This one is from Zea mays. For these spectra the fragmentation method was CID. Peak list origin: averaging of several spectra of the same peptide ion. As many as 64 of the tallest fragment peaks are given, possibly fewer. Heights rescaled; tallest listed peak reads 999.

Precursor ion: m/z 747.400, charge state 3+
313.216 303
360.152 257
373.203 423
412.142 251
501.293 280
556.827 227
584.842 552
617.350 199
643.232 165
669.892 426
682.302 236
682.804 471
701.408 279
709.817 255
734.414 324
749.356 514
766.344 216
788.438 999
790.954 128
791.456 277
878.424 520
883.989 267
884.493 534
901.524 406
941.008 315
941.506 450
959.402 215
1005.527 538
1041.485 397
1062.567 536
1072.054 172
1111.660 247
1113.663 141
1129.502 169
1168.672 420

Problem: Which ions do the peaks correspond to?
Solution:
360.152	b3
373.203	y3
501.293	y4
584.842	y11(2+)
643.232	b6-17
669.892	y13(2+)
701.408	y6
734.414	y14(2+)
788.438	y7
790.954	y15(2+)
883.989	y17(2+)
884.493	y8-17
901.524	y8
941.008	y18(2+)
941.506	y18(2+) M+1
959.402	b9
1005.527	y19(2+)
1111.660	y10
1129.502	b11
1168.672	y11

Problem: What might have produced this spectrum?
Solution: VMENGELEGIGPLLSSLKPEK
P(correct): 99%

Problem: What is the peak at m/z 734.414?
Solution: The ion y14(2+) gives the peak at m/z 734.414; it corresponds to the last 14 residues (EGIGPLLSSLKPEK), charge 2+.

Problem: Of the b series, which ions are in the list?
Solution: b3, b9 and b11.

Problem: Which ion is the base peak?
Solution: m/z: 788.438 | Ion: y7 | Description: the last 7 residues (SSLKPEK), charge 1+

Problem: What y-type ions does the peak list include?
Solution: y3, y4, y6, y7, y8, y10, y11, y13, y14, y15, y17, y18 and y19.